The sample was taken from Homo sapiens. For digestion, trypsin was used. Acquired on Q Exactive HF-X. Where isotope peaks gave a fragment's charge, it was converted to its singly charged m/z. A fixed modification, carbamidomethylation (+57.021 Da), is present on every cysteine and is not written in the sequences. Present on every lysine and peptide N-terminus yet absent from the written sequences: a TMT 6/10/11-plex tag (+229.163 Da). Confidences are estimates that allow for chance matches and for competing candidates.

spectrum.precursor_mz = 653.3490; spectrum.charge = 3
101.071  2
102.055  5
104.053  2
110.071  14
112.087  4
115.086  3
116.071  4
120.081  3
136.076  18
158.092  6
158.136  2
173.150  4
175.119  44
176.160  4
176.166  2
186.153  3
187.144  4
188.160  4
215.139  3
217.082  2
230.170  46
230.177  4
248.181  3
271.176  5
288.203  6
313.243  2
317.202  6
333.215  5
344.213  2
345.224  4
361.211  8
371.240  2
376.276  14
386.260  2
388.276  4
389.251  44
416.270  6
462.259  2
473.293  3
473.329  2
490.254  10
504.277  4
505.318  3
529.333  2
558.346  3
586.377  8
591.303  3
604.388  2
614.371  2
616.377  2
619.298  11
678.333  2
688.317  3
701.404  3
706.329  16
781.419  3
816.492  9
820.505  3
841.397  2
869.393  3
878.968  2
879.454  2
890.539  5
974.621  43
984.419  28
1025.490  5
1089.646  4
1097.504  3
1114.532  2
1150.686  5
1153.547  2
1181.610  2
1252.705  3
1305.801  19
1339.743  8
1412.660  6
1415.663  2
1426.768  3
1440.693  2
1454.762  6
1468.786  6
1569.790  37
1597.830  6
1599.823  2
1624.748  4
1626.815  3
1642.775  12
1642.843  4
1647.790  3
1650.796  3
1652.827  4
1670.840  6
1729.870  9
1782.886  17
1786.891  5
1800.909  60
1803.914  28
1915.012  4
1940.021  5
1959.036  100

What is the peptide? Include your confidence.
MEESYDLKDTLR
Estimated probability: 99%

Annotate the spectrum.
- 102.055: imm(E)
- 104.053: imm(M)
- 112.087: imm(R-NH3)
- 136.076: imm(Y)
- 158.092: y1-NH3
- 175.119: y1
- 230.170: intact tag
- 271.176: y2-NH3
- 288.203: y2
- 333.215: a1
- 361.211: b1
- 371.240: y3-H2O
- 389.251: y3
- 462.259: a2
- 490.254: b2
- 504.277: y4
- 586.377: internal DLK
- 591.303: a3
- 619.298: b3
- 678.333: a4
- 688.317: b4-H2O
- 701.404: internal DLKD
- 706.329: b4
- 841.397: a5
- 869.393: b5
- 974.621: y6
- 984.419: b6
- 1089.646: y7
- 1097.504: b7
- 1252.705: y8
- 1339.743: y9
- 1426.768: a8
- 1454.762: b8
- 1468.786: y10
- 1569.790: b9
- 1597.830: y11
- 1642.843: a10
- 1652.827: b10-H2O
- 1670.840: b10

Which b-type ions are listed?
b1, b2, b3, b4, b5, b6, b7, b8, b9 and b10.

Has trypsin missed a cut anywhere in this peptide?
1, namely after K8.

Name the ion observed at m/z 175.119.
The peak at m/z 175.119 belongs to y1, i.e. the last residue (R), charge 1+.

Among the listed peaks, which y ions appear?
y1, y2, y3, y4, y6, y7, y8, y9, y10 and y11.